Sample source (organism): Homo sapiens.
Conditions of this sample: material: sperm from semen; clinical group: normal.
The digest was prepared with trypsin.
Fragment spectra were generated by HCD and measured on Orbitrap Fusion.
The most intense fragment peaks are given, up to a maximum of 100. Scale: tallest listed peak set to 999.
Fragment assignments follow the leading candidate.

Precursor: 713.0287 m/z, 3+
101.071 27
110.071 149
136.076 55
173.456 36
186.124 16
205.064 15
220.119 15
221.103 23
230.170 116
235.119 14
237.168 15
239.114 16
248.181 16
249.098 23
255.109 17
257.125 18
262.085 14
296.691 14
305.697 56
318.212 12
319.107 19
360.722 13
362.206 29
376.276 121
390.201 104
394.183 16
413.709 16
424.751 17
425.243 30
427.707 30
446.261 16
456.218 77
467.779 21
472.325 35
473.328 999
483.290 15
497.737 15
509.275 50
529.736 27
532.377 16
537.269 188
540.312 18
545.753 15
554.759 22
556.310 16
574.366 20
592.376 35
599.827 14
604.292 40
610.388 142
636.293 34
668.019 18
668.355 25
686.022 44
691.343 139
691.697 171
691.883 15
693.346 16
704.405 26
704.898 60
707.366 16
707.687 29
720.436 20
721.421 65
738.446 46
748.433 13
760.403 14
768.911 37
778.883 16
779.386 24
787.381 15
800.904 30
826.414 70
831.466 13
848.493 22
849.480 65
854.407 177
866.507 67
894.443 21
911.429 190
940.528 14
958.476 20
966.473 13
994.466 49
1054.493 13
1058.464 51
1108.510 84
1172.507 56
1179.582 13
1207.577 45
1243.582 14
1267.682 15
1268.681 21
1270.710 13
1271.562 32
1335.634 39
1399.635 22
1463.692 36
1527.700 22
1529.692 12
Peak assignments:
376.276 y1
473.328 y2
237.168 y2++
610.388 y3
305.697 y3++
738.446 y4
866.507 y5
483.290 y6++
540.312 y7++
800.904 y12++
390.201 b1
537.269 b2
691.343 b4
854.407 b5
911.429 b6
1058.464 b7
1172.507 b8
1399.635 b10
1527.700 b11
592.376 y3-H2O
720.436 y4-H2O
721.421 y4-NH3
849.480 y5-NH3
425.243 y5-NH3++
768.911 y12-CH4SO++
994.466 b7-CH4SO
1108.510 b8-CH4SO
1207.577 b9-CH4SO
1335.634 b10-CH4SO
1463.692 b11-CH4SO
362.206 a1
509.275 a2
826.414 a5
691.697 p-CH4SO+++
205.064 int(GM[Oxidation])
235.119 int(HP)
257.125 int(QQ)
262.085 int(M[Oxidation]N)
319.107 int(GM[Oxidation]N)
394.183 int(QQH)
101.071 imm Q
110.071 imm H
136.076 imm Y
230.170 intact tag
Best hit: [TMT6plex]-C[Carbamidomethyl]FPGYGM[Oxidation]NVQQHPK[TMT6plex] 99%
Modified residues: a TMT 6/10/11-plex tag on the N-terminus, carbamidomethylation on C1, oxidation on M7 and a TMT 6/10/11-plex tag on K14
Elemental formula: C89[13C]8H147N23[15N]2O25S2
Calculated monoisotopic mass: 2136.0650 Da
Observed mass: 2136.064 Da